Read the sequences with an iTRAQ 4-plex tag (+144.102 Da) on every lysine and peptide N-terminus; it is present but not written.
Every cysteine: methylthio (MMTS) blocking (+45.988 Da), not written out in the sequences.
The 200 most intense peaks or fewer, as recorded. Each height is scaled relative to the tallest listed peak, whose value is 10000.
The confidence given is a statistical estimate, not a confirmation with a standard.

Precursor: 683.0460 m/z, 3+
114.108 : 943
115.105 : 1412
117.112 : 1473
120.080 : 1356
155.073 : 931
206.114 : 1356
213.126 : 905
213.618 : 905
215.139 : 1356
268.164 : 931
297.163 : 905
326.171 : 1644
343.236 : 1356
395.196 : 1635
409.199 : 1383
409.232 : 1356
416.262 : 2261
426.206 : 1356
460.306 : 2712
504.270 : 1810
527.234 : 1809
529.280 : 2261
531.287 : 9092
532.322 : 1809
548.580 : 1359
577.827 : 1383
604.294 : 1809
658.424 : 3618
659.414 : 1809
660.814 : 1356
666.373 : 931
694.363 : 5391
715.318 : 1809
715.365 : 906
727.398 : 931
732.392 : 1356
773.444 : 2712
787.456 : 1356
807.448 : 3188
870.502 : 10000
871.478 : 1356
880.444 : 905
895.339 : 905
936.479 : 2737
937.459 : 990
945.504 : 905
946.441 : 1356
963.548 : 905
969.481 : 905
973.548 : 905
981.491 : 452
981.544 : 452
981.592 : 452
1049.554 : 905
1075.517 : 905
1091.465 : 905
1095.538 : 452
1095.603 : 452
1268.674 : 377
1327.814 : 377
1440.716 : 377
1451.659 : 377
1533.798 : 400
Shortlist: {"SALDYLELQPDLSALVR": "confident"}
Mods: only the fixed ones | Calculated monoisotopic mass: 2046.1119 Da | Error: +2.1 ppm | Share of listed intensity explained: 40% | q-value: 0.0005 | Organism: Corchorus olitorius | Neutral mass: 2046.116 Da | Residues the ladder does not order: S1-L3, Y5-L6, L12-R17
Ions assigned:
870.50 y8+
531.29 b4+
658.42 y6+
807.45 b6+
936.48 b7+
773.44 y7+
416.26 b3+
326.17 internal PDL
117.11 reporter
115.11 reporter
114.11 reporter
1049.55 b8+
981.54 y9-NH3+

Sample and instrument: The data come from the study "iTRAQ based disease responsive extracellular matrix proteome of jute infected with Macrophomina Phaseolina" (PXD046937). Taxon: Corchorus olitorius. Conditions of this sample: run type: fraction series; material: seedling extracellular matrix; extract: CaCl2-extracted cell wall proteins; itraq mix: uninfected control (114), Macrophomina phaseolina infected 24 h (115), 48 h (116), 96 h (117); fraction: SCX fraction 3. The proteins had been digested by trypsin. Recorded on TripleTOF 6600.